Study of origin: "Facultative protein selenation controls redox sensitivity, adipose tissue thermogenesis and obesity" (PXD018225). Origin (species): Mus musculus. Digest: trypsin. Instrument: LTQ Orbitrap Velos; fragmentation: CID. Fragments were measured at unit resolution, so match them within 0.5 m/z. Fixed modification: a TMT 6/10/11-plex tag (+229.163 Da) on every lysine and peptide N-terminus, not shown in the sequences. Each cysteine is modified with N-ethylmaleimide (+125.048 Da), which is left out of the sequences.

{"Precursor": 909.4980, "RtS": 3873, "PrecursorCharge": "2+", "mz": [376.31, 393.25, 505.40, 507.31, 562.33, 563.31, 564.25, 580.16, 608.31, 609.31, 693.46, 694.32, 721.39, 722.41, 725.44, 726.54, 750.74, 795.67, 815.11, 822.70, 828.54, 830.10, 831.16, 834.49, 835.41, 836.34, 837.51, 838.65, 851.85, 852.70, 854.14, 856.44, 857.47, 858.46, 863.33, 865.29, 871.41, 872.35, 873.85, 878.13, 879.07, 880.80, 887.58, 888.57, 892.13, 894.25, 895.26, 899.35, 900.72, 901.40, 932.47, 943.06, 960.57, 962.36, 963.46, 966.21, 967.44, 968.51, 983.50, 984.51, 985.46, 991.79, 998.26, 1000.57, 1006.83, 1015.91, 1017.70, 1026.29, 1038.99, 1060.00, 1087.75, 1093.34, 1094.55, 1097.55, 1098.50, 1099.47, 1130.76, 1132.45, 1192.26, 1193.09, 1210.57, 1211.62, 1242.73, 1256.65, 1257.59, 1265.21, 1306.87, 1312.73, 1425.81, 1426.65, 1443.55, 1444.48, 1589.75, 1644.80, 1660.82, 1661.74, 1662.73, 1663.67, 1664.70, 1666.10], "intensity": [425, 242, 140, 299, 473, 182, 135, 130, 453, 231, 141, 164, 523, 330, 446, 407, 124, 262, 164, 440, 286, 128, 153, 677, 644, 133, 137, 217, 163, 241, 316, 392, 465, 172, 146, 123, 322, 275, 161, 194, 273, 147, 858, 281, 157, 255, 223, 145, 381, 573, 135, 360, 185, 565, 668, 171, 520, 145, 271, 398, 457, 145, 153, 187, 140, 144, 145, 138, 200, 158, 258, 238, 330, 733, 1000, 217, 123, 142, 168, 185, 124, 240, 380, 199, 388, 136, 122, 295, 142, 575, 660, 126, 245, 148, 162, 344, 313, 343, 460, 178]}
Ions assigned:
376.31,y1
505.40,y2
562.33,y3
725.44,y4
856.44,y5
984.51,y6
1097.55,y7
1210.57,y8
1425.81,y10
393.25,b1
507.31,b2
608.31,b3
721.39,b4
834.49,b5
1256.65,b8
693.46,a4
900.72,precursor-18^2
563.31,y3 M+1
609.31,b3 M+1
Best hit: YNTILQMYGEK
Chance of being right: 0.99
PTMs: only the fixed ones
Molecular formula: C77[13C]8H134N16[15N]2O23S
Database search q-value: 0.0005
Source protein: TATA element modulatory factor (Tmf1, B9EKI3)
Protein's organism: Mus musculus
Precursor neutral mass: 1816.981 Da
Stretches of unproven order: none